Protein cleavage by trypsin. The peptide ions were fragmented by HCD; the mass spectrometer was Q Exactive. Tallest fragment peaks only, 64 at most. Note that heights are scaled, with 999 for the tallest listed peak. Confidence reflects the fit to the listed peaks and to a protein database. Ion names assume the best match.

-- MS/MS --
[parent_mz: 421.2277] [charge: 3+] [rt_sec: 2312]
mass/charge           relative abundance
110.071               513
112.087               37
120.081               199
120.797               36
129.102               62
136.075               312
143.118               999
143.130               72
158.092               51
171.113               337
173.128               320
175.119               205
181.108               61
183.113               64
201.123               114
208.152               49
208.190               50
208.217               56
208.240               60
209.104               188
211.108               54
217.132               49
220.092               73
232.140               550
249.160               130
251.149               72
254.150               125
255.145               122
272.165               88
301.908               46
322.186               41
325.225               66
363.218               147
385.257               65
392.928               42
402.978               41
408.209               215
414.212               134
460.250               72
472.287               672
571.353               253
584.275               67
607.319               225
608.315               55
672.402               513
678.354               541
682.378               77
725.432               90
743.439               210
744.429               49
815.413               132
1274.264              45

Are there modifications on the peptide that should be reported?
No modification to report.

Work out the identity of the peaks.
175.12 (y1); 232.14 (y2); 460.25 (y4); 607.32 (y5); 678.35 (y6); 815.41 (y7); 408.21 (y7²⁺); 171.11 (b2); 158.09 (y1-NH3); 143.12 (a2); 181.11 (internal HA-CO); 209.10 (internal HA); 251.15 (internal LH); 322.19 (internal LHA); 414.21 (internal YLH); 110.07 (immonium H); 112.09 (immonium R-NH3); 120.08 (immonium F); 136.08 (immonium Y)

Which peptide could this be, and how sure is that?
1. AVYLHAFLDGR | 99%

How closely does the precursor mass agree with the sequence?
Calculation gives m/z 421.2278, hence an error of -0.2 ppm.

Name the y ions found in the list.
y1, y2, y4, y5, y6 and y7.